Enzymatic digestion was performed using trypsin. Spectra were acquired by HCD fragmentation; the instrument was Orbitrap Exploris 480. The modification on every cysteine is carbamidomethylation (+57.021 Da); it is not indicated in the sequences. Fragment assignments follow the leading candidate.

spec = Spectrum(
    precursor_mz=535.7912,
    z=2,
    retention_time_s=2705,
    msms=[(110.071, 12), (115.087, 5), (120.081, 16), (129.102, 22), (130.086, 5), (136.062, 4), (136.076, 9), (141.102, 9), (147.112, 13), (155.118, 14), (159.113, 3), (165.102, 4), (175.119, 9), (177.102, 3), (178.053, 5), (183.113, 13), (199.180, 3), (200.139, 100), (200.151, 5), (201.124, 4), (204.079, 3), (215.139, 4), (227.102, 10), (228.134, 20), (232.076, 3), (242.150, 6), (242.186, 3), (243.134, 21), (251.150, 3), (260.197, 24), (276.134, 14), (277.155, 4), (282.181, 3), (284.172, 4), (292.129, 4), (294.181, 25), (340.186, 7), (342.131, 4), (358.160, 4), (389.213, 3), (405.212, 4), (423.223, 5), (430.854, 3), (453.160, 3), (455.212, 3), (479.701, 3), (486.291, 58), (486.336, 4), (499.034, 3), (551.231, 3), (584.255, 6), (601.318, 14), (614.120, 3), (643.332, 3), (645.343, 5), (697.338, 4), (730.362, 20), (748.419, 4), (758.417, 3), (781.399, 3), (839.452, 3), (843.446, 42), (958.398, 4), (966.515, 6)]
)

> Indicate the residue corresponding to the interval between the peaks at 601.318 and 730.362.
The spacing comes out at 129.044. That corresponds to glutamate (E), residue mass 129.043.

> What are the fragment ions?
y1: 147.112
y2: 260.197
y4: 486.291
y5: 601.318
y6: 730.362
y7: 843.446
b2: 228.134
y1-H2O: 129.102
y1-NH3: 130.086
y2-H2O: 242.186
a2: 200.139
internal-LE-CO: 215.139
internal-PE: 227.102
internal-LE: 243.134
internal-PEL: 340.186
internal-EDP: 342.131
internal-LED: 358.160
internal-LEDP: 455.212

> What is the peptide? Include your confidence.
NILEDPELK
ID confidence: 99%

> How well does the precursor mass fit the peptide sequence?
Theoretical m/z = 535.7900, thus error = +2.2 ppm.

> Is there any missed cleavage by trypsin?
Zero missed sites.

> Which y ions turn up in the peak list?
y1, y2, y4, y5, y6 and y7.

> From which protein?
Monothiol glutaredoxin-S15, mitochondrial (LOC107897207, A0A1U8INS6, Gossypium hirsutum), residues 111 to 119; it is shared, with other genes numbering 5.